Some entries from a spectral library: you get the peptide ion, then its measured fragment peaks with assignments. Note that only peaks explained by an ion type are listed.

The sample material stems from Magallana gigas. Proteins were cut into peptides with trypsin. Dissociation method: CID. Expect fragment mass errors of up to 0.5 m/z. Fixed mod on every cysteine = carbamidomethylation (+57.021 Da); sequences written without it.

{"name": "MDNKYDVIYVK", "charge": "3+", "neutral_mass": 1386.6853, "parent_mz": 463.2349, "MZ": [219.1,247.1,384.4,409.3,419.8,433.8,450.5,514.4,522.3,523.3,571.5,629.0,767.3,866.3], "rel_int": [4,4,8,11,10,8,9,7,19,4,30,100,5,5], "annotation": ["a2","b2","b6++","y3","y10+++","b7++","y7++","y8++","y4","y4 13C","y9++","y10++","b6","b7"]}
Est. probability: 99%

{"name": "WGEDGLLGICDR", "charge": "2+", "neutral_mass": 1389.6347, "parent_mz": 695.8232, "MZ": [450.3,488.3,563.4,620.4,621.4,640.4,658.4,687.0,733.4,734.4,753.5,771.4,772.4,846.5,903.5,904.6,941.5,1018.5,1019.5], "rel_int": [32,18,10,100,22,9,15,47,69,16,15,18,8,10,43,18,12,15,7], "annotation": ["y3","b4","y4","y5","y5 13C","b6-H2O","b6","prec-H2O++","y6","y6 13C","b7-H2O","b7","b7 13C","y7","y8","y8 13C","b9","y9","y9 13C"]}
Est. probability: 99%

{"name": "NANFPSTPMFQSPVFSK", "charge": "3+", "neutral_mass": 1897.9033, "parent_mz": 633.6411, "MZ": [447.2,470.4,577.2,584.4,618.4,664.3,665.4,715.3,727.0,732.4,733.4,792.4,800.6,833.4,857.7,939.4,960.4], "rel_int": [41,25,25,100,24,45,19,23,76,35,13,23,21,42,34,16,13], "annotation": ["b4","y8++","y5","y10++","b11++","y6","y6 13C","b7-NH3","y13++","b7","b7 13C","y7","y14++","b15++","y15++","y8","b9"]}
Est. probability: 99%

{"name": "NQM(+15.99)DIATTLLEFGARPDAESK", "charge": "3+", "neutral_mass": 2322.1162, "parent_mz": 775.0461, "MZ": [243.2,434.3,488.2,505.1,618.3,660.5,717.0,737.2,767.5,818.1,853.6,910.1,967.7,1041.2,1045.5,1089.1], "rel_int": [5,4,4,6,6,10,10,18,11,34,94,22,58,100,6,7], "annotation": ["b2","y4","b4-NH3","b4","b5","y12++","y13++ or b13-H2O++","y20+++","y14++","y15++","y16++","y17++","y18++","y19++","b19++","b20++"]}
Est. probability: 99%